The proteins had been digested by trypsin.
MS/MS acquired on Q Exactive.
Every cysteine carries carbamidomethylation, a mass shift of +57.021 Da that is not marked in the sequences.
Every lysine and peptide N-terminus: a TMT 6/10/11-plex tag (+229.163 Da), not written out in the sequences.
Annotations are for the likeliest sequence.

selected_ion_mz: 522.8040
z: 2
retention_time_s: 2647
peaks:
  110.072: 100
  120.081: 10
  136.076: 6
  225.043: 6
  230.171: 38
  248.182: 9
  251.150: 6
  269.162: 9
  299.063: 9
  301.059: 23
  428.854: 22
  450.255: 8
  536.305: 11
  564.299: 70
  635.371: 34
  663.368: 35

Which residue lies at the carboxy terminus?
Leucine or isoleucine (L/I).

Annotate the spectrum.
m/z 269.162: y2
m/z 450.255: b2
m/z 564.299: b3
m/z 663.368: b4
m/z 251.150: y2-H2O
m/z 536.305: a3
m/z 635.371: a4
m/z 110.072: imm H
m/z 136.076: imm Y
m/z 230.171: tag ion

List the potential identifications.
YGNVIHL (fairly confident, 95%)